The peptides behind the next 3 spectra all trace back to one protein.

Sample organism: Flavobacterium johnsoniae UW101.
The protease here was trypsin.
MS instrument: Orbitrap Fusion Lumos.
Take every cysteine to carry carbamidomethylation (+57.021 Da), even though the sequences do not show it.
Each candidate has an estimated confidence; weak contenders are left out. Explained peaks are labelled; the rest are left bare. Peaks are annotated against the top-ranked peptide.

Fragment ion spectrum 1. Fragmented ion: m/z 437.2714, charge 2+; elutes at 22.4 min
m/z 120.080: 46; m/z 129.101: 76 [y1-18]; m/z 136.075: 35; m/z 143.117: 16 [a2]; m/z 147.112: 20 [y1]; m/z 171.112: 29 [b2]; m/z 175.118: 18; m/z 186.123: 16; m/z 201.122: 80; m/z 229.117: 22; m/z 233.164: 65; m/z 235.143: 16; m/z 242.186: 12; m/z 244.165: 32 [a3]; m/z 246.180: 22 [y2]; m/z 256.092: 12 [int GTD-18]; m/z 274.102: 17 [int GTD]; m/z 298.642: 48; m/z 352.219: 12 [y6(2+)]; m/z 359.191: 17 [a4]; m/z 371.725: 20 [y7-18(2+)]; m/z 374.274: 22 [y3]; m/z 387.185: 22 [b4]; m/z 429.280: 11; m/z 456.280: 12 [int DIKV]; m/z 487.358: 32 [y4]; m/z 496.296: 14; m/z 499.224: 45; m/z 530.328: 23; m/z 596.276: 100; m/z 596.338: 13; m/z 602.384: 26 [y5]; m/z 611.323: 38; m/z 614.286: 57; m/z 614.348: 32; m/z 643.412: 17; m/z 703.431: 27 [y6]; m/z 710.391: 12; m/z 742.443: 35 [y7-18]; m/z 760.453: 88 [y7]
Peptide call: LGTDIKVK (0.99)

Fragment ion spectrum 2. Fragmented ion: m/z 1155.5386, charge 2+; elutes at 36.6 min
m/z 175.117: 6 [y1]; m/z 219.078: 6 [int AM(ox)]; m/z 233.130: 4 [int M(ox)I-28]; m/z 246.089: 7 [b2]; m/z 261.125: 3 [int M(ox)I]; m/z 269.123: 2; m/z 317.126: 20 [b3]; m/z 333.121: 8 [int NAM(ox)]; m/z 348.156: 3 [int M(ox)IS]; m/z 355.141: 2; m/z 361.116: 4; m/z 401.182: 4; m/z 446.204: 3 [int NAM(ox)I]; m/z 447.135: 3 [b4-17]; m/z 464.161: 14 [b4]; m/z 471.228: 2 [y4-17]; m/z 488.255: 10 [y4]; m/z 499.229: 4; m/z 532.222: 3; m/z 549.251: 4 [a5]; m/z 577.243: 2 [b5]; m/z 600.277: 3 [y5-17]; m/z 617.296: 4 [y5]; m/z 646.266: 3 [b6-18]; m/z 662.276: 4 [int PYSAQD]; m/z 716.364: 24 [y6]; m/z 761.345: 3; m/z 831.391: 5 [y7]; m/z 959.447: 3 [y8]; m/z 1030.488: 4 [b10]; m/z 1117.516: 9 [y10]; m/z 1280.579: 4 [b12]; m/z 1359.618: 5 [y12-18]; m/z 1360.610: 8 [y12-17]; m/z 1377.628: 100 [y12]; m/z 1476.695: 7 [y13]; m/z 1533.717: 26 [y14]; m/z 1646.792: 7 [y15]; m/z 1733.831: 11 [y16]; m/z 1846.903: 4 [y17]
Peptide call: MNAM(ox)ISLGVPYSAQDVENAQR (0.98)

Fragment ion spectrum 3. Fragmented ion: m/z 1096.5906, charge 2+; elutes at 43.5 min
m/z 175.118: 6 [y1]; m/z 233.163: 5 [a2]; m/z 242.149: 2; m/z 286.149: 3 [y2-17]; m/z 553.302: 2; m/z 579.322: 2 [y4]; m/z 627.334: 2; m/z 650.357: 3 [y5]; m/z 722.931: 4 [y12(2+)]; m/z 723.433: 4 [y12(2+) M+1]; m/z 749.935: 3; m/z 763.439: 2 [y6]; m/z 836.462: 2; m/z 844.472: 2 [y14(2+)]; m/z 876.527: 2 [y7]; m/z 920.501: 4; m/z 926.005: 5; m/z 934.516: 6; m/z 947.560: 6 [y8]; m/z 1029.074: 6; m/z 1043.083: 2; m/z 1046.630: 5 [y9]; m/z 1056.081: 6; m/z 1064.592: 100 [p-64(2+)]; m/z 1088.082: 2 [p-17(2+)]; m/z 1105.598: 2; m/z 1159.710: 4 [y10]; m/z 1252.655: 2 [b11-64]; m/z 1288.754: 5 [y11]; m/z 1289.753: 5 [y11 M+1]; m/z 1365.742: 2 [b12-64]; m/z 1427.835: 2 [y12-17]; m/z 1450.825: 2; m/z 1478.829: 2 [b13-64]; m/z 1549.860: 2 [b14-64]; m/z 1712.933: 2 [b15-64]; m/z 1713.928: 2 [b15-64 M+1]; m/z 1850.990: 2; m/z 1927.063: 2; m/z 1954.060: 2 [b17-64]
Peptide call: FIPM(ox)NEREIVALIAYIQR (0.99)

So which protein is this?
cytochrome-c oxidase (Fjoh_2537, A5FGW0).

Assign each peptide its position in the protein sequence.
MNAMISLGVPYSAQDVENAQR (642-662), FIPMNEREIVALIAYIQR (699-716), LGTDIKVK (717-724).

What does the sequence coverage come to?
6% coverage, from 47 of 727 residues.